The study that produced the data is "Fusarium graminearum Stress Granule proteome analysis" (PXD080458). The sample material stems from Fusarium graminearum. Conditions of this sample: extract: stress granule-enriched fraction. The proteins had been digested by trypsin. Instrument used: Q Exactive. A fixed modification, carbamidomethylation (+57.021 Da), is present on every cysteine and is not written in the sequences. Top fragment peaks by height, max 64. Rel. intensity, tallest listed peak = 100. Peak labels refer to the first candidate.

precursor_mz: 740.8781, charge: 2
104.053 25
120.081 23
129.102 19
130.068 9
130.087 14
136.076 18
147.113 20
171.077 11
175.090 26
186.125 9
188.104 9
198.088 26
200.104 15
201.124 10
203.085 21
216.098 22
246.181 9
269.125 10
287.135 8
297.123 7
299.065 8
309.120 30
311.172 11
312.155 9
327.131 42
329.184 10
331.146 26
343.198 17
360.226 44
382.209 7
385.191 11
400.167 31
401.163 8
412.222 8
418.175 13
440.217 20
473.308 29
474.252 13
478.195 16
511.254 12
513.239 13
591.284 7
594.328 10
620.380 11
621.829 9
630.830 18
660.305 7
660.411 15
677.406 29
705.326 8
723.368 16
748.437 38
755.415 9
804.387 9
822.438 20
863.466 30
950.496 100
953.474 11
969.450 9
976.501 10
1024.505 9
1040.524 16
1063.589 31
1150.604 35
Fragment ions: 104.053 = imm(M); 120.081 = imm(F); 129.102 = y1-18; 130.087 = y1-17; 147.113 = y1; 175.090 = a2; 200.104 = int(AQ); 201.124 = int(SI); 203.085 = b2; 246.181 = y2; 269.125 = int(AQS-18); 287.135 = int(AQS); 311.172 = int(QSI-18); 329.184 = int(QSI); 331.146 = b3; 343.198 = y3-17; 360.226 = y3; 400.167 = b4-18; 418.175 = b4; 473.308 = y4; 620.380 = y5; 630.830 = y12-18(2+); 677.406 = y6; 748.437 = y7; 863.466 = y8; 950.496 = y9; 1063.589 = y10; 1150.604 = y11
Plausible peptides:
1. MAQSISDAGFINVK (99%)
Cleavages seen: 12 of 13 | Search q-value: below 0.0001 | Protein's organism: Gibberella zeae | Neutral mass: 1479.742 Da | Order taken from the database: M1-A2
Likely interfering peptide: QSQLAMVETFQAK (2+), giving 216.098 = b2; 594.328 = y5; 723.368 = y6; 822.438 = y7; 953.474 = y8